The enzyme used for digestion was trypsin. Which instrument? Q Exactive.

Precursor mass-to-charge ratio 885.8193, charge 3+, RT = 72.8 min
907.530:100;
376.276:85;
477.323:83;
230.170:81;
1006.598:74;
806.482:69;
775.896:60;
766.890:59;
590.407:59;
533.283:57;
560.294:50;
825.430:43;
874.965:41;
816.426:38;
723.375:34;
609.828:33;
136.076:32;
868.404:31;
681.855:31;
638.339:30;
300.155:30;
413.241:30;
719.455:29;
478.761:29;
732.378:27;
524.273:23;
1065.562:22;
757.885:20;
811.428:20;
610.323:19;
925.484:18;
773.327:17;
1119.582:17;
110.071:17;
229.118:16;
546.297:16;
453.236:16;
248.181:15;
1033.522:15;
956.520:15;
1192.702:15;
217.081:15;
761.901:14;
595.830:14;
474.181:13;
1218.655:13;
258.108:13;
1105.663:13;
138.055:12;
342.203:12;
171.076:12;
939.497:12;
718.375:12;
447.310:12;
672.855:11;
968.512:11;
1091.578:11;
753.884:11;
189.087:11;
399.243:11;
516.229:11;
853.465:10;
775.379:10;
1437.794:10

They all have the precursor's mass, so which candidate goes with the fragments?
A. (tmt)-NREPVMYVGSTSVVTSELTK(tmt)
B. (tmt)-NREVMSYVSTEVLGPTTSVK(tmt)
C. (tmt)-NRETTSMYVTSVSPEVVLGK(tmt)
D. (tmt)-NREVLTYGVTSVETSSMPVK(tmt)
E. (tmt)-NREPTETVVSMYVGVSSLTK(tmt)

Answer: A ((tmt)-NREPVMYVGSTSVVTSELTK(tmt)).

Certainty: high
Marked peaks:
136.076	immonium Y
171.076	int(ST-18)
189.087	int(ST)
217.081	int(SE)
230.170	intact tag
376.276	y1
413.241	b5(2+)
477.323	y2
478.761	b6(2+)
560.294	b7(2+)
590.407	y3
609.828	b8(2+)
638.339	b9(2+)
672.855	b10-18(2+)
681.855	b10(2+)
719.455	y4
723.375	b11-18(2+)
732.378	b11(2+)
766.890	b12-18(2+)
775.896	b12(2+)
806.482	y5
816.426	b13-18(2+)
825.430	b13(2+)
874.965	b14(2+)
907.530	y6
925.484	b15(2+)
939.497	b6-17
956.520	b6
1006.598	y7
1033.522	b17(2+)
1105.663	y8
1119.582	b7
1192.702	y9
1218.655	b8
1437.794	y12